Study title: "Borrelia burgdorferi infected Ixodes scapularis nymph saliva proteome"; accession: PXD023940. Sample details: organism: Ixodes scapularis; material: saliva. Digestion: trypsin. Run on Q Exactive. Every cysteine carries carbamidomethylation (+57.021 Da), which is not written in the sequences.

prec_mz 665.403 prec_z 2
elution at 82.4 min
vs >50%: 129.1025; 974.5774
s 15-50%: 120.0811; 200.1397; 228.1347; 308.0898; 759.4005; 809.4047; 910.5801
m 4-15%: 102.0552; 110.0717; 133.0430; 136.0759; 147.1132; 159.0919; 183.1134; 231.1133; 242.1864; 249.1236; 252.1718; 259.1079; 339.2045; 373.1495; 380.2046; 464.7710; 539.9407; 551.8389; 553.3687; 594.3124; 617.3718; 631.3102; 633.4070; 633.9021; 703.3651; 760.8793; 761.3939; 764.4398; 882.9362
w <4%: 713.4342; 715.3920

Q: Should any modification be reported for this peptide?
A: Yes. Modification entry: oxidation on M8.

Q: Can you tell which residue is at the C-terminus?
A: Lysine, K.

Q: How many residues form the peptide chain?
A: Peptide length = 11 residues.

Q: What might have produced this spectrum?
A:
1. NLKPLFPM(ox)LLK | 99%

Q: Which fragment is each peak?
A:
- Imm-F, 120.0811
- y1-H2O, 129.1025
- y1, 147.1132
- a2, 200.1397
- b2, 228.1347
- y2-H2O, 242.1864
- b3-NH3, 339.2045
- y9^2, 551.8389
- y5-CH4SO, 553.3687
- y5, 617.3718
- precursor-CH4SO^2, 633.4070
- b6, 713.4342
- y6, 764.4398
- y8-CH4SO, 910.5801
- y8, 974.5774